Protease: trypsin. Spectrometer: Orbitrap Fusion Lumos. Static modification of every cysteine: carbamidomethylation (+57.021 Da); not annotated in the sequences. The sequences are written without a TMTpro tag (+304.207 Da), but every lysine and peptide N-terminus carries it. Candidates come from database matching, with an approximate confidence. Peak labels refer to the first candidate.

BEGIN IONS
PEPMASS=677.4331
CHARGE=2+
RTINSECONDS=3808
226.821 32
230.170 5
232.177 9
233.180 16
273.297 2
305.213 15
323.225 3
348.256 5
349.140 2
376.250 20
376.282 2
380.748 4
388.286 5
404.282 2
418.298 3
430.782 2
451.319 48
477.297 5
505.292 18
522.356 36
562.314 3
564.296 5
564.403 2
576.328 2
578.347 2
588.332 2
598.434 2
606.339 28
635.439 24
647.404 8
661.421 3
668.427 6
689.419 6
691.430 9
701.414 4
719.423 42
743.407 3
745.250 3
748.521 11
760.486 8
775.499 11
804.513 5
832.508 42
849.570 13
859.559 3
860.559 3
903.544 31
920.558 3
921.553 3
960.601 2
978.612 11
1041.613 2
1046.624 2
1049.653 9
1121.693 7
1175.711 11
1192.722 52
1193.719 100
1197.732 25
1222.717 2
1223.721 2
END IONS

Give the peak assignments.
y1 (451.319); b4 (719.423); b5 (832.508); y2 (522.356); b6 (903.544); b3 (606.339); y3 (635.439); b1 (376.250); b2 (505.292); tag ion (305.213); y5 (849.570); y4 (748.521); y6 (978.612); a4 (691.430); precursor-H2O^2+ (668.427); a1 (348.256); a2 (477.297); a5 (804.513); b4-H2O (701.414); y6-H2O (960.601); a3 (578.347); b3-H2O (588.332)

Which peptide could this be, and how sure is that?
AETLLAK
Conf.: firm
Apparently also in the isolation window: TQLLVEGAHPNLK, 3+, precursor 676.74. Ions: y2 (564.403); b3 (647.404); b4 (760.486); y4 (775.499); b5 (859.559)